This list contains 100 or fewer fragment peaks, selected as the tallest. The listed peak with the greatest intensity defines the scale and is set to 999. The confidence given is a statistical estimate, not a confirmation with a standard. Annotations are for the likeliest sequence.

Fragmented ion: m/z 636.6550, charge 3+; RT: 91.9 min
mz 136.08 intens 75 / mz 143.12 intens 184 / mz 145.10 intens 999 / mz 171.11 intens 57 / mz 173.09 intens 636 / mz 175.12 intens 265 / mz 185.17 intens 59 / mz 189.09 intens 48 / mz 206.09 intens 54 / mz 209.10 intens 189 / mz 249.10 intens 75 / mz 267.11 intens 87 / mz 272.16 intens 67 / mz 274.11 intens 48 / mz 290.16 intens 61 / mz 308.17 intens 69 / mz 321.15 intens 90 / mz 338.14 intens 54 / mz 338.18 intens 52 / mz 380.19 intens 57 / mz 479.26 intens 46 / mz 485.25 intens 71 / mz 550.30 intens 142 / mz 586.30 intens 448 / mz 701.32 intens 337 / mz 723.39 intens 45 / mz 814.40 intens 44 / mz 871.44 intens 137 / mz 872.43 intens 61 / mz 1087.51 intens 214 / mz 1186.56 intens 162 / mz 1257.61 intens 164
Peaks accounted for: 175.12 [y1] | 338.18 [y2] | 485.25 [y3] | 586.30 [y4] | 701.32 [y5] | 814.40 [y6] | 871.44 [y7] | 1087.51 [y9] | 1186.56 [y10] | 1257.61 [y11] | 173.09 [b2] | 272.16 [b3] | 321.15 [y2-NH3] | 145.10 [a2] | 143.12 [int AV-CO] | 171.11 [int AV] | 209.10 [int HA] | 249.10 [int EH-H2O] | 267.11 [int EH] | 308.17 [int HAV] | 338.14 [int EHA] | 380.19 [int LEH] | 136.08 [Y immonium]
Possible identities:
* TAVLEHAVSEGLDTFYR (confidence 0.99)
Mods: none; Molecular formula: C85H130N22O28; Calculated monoisotopic mass: 1906.9425 Da; Explained intensity: 89%; Order not fixed by the main ion series: T1-A2, L4-H6, S9-E10

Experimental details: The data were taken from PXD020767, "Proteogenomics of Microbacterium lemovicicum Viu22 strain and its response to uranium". Sample organism: Microbacterium sp. LEw-1055. The sample: strain: Viu22. Peptides were produced with trypsin as the protease. Instrument of acquisition: Q Exactive HF.